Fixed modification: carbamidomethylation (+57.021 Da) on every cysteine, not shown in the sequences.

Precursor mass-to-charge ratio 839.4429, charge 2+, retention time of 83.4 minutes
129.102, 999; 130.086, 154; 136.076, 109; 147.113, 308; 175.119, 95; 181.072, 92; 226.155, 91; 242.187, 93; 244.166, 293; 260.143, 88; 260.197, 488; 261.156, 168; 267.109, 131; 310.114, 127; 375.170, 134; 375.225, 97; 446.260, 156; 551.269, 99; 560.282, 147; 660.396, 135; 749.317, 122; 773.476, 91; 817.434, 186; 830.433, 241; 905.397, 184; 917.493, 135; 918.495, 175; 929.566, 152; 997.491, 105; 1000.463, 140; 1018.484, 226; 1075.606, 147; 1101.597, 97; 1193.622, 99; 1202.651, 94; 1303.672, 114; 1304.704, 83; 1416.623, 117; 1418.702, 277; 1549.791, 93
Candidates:
- KMDTTGDGVITIADLK (confidence 0.99)
Modifications: none; Monoisotopic mass: 1676.8655 Da; Precursor error: +3.4 ppm; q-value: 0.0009; Measured neutral mass: 1676.871 Da; Residues whose order the peaks leave open: G6-D7, G8-V9
Peak assignments:
147.113  y1
260.197  y2
375.225  y3
446.260  y4
660.396  y6
773.476  y7
929.566  y9
1101.597  y11
1202.651  y12
1549.791  y15
260.143  b2
375.170  b3
749.317  b7
905.397  b9
1018.484  b10
560.282  b11(2+)
1303.672  b13
1418.702  b14
129.102  y1-18
130.086  y1-17
242.187  y2-18
1000.463  b10-18
551.269  b11-18(2+)
830.433  precursor-18(2+)

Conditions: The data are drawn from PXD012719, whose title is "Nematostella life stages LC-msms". Organism: Nematostella vectensis. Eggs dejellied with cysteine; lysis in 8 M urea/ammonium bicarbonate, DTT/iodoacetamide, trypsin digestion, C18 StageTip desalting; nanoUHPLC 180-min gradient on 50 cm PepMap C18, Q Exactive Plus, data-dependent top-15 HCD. Protease for the digest: trypsin. Precursors were fragmented using HCD.